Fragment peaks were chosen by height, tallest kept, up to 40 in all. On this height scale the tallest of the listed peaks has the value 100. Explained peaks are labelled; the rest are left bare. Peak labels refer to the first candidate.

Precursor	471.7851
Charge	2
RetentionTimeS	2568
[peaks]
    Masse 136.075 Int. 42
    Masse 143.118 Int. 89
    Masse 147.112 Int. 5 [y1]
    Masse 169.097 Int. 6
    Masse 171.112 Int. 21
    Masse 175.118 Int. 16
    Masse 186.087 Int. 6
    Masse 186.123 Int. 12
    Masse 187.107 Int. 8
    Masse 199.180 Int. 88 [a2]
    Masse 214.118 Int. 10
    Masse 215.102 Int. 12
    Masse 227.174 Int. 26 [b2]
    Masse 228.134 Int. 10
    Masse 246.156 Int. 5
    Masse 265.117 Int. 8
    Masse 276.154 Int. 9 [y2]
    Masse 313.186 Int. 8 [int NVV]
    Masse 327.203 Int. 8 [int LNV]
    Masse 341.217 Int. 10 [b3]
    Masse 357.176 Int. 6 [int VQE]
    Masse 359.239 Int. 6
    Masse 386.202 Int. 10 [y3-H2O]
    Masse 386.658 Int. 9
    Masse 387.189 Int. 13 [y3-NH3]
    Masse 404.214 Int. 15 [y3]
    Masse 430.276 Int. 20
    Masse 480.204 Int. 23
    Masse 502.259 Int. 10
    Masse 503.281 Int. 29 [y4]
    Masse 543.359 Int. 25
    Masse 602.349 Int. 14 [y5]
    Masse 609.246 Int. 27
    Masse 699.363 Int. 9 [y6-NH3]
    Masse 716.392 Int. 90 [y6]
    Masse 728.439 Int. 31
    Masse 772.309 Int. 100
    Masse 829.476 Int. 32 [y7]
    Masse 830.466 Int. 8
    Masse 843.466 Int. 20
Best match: ILNVVQEK
Certainty: near certain
Chemical formula: C42H75N11O13
Monoisotopic mass: 941.5546 Da
Error: +1.1 ppm
Matched intensity: 41%
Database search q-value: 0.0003
Order taken from the database: none

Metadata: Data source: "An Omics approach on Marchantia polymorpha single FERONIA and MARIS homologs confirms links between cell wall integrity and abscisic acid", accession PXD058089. organism=Marchantia polymorpha. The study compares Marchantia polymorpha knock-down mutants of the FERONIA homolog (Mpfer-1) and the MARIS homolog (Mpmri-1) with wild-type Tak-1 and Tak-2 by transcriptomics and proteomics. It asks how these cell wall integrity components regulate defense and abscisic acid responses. Sample details: run type: fraction series; material: thallus with rhizoids; pooled conditions: Tak-1, Tak-2, Mpfer-1, Mpmri-1; extract: strong cation exchange fractionation; fraction: SCX fraction 6. Proteins were subjected to digestion with trypsin. The spectra come from Q Exactive Plus, and fragmentation was by HCD.